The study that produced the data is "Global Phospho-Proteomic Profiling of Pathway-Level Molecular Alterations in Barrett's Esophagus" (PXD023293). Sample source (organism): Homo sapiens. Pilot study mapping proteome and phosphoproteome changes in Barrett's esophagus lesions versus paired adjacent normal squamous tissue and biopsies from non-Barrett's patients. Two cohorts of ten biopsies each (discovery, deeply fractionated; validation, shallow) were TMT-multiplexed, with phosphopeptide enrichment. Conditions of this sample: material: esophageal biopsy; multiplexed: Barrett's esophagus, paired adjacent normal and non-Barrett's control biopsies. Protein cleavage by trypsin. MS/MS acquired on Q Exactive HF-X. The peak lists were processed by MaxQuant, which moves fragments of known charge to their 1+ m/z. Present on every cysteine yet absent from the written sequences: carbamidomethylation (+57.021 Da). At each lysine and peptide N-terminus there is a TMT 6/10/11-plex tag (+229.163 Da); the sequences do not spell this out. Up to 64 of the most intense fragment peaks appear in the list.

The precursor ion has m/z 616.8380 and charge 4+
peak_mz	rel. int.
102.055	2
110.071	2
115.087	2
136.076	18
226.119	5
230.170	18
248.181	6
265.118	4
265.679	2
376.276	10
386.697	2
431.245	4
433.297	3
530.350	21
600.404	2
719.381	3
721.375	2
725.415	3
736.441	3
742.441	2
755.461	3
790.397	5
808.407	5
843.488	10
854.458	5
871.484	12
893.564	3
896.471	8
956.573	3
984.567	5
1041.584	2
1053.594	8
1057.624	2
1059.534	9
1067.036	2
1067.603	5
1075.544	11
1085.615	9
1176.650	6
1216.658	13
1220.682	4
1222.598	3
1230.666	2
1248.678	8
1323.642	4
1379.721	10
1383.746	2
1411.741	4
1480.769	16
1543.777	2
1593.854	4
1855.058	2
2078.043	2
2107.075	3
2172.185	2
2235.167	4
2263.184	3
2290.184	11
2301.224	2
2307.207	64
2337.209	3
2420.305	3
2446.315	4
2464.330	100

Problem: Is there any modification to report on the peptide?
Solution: Negative.

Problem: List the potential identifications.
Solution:
1) LRENELTYYCCKK (almost certain, 99%)

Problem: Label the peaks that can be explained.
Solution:
376.276,y1
893.564,y3
1053.594,y4
1216.658,y5
1379.721,y6
1480.769,y7
1593.854,y8
742.441,b4
871.484,b5
984.567,b6
1085.615,b7
1248.678,b8
1411.741,b9
725.415,b4-NH3
854.458,b5-NH3
1067.603,b7-H2O
1230.666,b8-H2O
600.404,a3
843.488,a5
956.573,a6
1057.624,a7
1220.682,a8
1383.746,a9
2464.330,precursor
102.055,imm. E
136.076,imm. Y
230.170,intact tag

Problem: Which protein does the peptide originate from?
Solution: CD59 glycoprotein (CD59, P13987), residues 79 to 91.